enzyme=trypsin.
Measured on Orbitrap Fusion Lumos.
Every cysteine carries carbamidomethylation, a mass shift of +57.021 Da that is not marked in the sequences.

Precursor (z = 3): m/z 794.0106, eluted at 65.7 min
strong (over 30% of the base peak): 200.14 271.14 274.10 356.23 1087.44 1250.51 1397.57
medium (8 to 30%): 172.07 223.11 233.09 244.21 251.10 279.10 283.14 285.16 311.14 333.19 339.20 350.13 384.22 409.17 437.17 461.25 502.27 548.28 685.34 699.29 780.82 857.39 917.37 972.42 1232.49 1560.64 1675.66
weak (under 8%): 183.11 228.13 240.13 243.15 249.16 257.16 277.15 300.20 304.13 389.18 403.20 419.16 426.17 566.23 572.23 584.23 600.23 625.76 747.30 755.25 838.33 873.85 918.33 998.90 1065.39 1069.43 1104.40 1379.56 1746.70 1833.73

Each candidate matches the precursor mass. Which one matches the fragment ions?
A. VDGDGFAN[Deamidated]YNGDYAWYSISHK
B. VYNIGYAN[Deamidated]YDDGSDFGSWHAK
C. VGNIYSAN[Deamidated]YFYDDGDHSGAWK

The answer is C. How many b and y ions does each candidate match? 0 for A, 3 for B and 22 for C.

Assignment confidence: almost certain, 99%
Fragment annotation: y2 = 333.19, y4 = 461.25, y5 = 548.28, y6 = 685.34, y8 = 857.39, y9 = 972.42, y10 = 1087.44, y11 = 1250.51, y11++ = 625.76, y12 = 1397.57, y12++ = 699.29, y13 = 1560.64, y13++ = 780.82, y14 = 1675.66, y14++ = 838.33, y15 = 1746.70, y15++ = 873.85, y16 = 1833.73, y16++ = 917.37, y17++ = 998.90, b3 = 271.14, b4 = 384.22, y10-H2O = 1069.43, y11-H2O = 1232.49, y12-H2O = 1379.56, a3 = 243.15, a4 = 356.23, int GN = 172.07, int NI-CO = 200.14, int YS-CO = 223.11, int NI = 228.13, int YS-H2O = 233.09, int IY-CO = 249.16, int YS = 251.10, int SAN[Deamidated] = 274.10, int IY = 277.15, int N[Deamidated]Y = 279.10, int YF-CO = 283.14, int GNI = 285.16, int YF = 311.14, int AN[Deamidated]Y = 350.13, int N[Deamidated]YF = 426.17, int YSAN[Deamidated] = 437.17